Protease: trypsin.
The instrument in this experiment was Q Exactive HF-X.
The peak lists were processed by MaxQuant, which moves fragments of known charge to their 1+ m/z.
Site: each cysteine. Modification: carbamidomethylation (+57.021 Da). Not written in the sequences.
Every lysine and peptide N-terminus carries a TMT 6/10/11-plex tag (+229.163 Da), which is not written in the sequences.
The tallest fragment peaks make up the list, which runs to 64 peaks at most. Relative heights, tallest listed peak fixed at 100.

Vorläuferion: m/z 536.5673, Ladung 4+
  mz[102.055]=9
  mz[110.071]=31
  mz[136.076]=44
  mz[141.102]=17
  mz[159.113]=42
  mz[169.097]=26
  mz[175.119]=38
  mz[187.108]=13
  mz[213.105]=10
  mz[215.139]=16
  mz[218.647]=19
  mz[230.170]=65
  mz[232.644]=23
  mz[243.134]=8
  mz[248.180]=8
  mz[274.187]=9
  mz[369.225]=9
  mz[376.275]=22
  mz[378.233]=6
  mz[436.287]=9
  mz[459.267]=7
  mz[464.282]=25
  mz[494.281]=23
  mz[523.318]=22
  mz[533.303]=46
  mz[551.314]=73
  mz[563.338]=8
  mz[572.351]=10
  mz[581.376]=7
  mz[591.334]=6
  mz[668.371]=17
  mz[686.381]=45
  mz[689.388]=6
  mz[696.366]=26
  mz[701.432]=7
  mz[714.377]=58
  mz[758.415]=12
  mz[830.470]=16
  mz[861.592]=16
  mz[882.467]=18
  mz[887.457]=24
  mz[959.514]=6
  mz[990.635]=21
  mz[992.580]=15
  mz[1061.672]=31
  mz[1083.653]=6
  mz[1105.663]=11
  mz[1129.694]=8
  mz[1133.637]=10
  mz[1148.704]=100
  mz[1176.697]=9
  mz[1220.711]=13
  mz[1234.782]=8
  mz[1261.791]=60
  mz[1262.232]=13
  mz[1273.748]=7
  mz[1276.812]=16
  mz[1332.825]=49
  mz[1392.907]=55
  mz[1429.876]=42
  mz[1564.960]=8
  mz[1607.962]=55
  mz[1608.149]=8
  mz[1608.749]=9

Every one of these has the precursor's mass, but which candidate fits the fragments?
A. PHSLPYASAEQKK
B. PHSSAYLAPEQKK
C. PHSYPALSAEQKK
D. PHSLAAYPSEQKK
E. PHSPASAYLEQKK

PHSYPALSAEQKK, labeled C.

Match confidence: 99%
Marked peaks: 102.055: imm. E, 110.071: imm. H, 136.076: imm. Y, 141.102: internal-PA-28, 169.097: internal-PA, 230.170: cleaved tag, 232.644: b2^2+, 376.275: y1, 436.287: a2, 464.282: b2, 523.318: a3, 533.303: b3-18, 551.314: b3, 686.381: a4, 696.366: b4-18, 714.377: b4, 861.592: y3, 882.467: b6, 990.635: y4, 1061.672: y5, 1148.704: y6, 1261.791: y7, 1332.825: y8, 1429.876: y9